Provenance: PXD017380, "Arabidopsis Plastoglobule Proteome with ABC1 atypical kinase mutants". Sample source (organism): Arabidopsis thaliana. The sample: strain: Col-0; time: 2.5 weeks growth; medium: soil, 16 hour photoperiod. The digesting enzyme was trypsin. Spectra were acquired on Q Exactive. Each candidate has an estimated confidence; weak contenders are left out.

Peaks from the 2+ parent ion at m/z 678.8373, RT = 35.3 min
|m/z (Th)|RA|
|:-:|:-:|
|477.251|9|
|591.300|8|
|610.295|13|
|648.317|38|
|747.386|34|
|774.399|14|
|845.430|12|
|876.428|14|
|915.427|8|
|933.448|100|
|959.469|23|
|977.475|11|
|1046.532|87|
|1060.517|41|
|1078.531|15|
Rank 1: FYLGEVGNGAAMK, confident
Mods: none
Elemental formula: C61H93N15O18S
Calculated monoisotopic mass: 1355.6544 Da
Cleavages seen: 7 of 12
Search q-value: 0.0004
Order taken from the database: F1-Y2, G9-K13
Ion assignments: y5+ (477.251); y6+ (591.300); b5+ (610.295); y7+ (648.317); y8+ (747.386); y9+ (876.428); y10+ (933.448); y11+ (1046.532)